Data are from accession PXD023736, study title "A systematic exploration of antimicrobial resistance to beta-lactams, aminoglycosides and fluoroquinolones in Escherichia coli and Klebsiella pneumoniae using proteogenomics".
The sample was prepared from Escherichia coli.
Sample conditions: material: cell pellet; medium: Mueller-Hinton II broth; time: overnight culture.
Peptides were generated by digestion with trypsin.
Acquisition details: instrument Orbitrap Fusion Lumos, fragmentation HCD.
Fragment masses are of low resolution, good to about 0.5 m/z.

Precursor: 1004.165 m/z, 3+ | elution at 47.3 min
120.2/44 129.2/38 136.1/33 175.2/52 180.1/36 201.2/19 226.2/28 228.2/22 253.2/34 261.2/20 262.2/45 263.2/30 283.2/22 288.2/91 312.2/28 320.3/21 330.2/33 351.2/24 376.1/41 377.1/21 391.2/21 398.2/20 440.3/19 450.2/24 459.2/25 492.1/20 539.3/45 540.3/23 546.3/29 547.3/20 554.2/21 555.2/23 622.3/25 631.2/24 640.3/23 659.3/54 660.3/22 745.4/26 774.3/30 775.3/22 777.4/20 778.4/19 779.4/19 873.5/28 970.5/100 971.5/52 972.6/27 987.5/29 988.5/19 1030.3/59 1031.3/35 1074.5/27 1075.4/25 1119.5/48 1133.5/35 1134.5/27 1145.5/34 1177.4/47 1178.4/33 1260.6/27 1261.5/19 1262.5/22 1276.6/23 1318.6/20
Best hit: unassigned
Precursor neutral mass: 3009.473 Da